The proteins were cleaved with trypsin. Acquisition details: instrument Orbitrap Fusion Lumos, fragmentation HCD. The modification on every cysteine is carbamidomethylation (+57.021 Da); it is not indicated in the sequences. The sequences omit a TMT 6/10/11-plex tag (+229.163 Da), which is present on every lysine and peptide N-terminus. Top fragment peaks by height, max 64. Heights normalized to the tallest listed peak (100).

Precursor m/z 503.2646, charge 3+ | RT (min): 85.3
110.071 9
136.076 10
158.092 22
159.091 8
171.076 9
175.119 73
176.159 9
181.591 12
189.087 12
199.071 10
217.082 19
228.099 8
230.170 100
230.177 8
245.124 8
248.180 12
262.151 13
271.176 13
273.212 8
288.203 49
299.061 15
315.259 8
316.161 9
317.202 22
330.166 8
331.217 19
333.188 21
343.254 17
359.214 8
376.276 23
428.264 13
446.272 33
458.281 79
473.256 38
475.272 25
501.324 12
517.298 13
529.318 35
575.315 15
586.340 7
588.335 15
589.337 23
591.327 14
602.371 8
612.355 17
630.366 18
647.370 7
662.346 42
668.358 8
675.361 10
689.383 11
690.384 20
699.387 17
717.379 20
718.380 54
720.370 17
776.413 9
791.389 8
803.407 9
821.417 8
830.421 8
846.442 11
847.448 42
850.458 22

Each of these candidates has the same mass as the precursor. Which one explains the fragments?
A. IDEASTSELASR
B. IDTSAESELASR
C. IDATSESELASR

Candidate C. Matching the b and y ions to the spectrum gives 9 for A, 10 for B and 12 for C.

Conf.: 99%
What each peak is: 158.092 is y1-NH3, 175.119 is y1, 230.170 is cleaved tag, 245.124 is y2-NH3, 262.151 is y2, 315.259 is a1, 316.161 is y3-NH3, 330.166 is int. SEL, 333.188 is y3, 343.254 is b1, 428.264 is y4-H2O, 446.272 is y4, 458.281 is b2, 501.324 is a3, 529.318 is b3, 575.315 is y5, 602.371 is a4, 612.355 is b4-H2O, 630.366 is b4, 662.346 is y6, 699.387 is b5-H2O, 791.389 is y7, 846.442 is b6